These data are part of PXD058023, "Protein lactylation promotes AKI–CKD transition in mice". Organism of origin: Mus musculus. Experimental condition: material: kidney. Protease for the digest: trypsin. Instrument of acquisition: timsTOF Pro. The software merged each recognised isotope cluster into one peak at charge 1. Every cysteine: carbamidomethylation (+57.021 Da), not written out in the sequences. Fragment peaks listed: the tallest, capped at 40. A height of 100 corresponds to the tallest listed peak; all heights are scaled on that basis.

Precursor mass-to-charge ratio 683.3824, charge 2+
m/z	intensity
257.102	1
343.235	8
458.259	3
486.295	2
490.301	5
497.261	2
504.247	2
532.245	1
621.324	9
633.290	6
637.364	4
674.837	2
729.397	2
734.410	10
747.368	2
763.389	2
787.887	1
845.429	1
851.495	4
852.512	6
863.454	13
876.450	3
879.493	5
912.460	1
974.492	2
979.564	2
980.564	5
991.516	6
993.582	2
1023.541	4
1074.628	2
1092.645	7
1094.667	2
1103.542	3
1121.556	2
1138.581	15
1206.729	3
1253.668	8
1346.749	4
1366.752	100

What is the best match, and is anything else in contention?
LCIQK[hydroxyisobutyryl]FFPVK
Estimated confidence: 90%

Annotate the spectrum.
  343.235 y3
  490.301 y4
  637.364 y5
  851.495 y6
  979.564 y7
  1092.645 y8
  729.397 b5
  876.450 b6
  1023.541 b7
  497.261 b4-H2O
  1103.542 b8-NH3